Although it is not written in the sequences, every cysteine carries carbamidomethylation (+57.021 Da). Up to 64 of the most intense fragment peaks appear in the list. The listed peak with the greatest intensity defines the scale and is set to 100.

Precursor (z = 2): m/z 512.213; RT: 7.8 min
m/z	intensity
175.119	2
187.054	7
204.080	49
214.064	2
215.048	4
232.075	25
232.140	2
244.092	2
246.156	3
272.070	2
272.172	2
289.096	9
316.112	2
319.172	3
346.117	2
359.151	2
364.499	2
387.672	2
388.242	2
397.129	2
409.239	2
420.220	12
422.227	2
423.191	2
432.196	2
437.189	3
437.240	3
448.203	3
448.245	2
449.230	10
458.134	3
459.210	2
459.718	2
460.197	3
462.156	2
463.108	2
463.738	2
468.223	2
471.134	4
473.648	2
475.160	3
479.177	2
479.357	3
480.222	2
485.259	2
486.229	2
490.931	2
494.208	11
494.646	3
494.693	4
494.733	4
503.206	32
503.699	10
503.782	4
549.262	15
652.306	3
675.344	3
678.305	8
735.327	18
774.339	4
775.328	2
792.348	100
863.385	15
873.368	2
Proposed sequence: CAGGEETSGR
Est. probability: 99%
Mods: only the fixed ones | Elemental formula: C37H62N14O18S | Monoisotopic mass: 1022.4087 Da | Bond coverage: 9 of 9 | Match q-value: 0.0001 | Protein's organism: Toxoplasma gondii | Neutral mass: 1022.411 Da
Assignments: 175.119 y1; 204.080 a2; 214.064 b2-H2O; 232.075 b2; 232.140 y2; 244.092 int(GGE); 289.096 b3; 316.112 int(GEE); 319.172 y3; 346.117 b4; 387.672 y8-H2O++; 420.220 y4; 423.191 y9-H2O++; 432.196 y9++; 475.160 b5; 503.206 prec-H2O++; 503.699 prec-NH3++; 549.262 y5; 678.305 y6; 735.327 y7; 774.339 y8-H2O; 775.328 y8-NH3; 792.348 y8; 863.385 y9

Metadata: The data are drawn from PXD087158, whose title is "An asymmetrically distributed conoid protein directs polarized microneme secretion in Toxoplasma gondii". Organism of origin: Toxoplasma gondii ME49. Biotinylated proteins enriched on streptavidin magnetic beads, separated by SDS-PAGE, in-gel reduced, alkylated and trypsin-digested; peptides analysed by LC-MS/MS on Orbitrap Astral and Orbitrap Eclipse. Sample conditions: extract: streptavidin enrichment of biotinylated proteins, in-gel tryptic digest. The digestion used trypsin.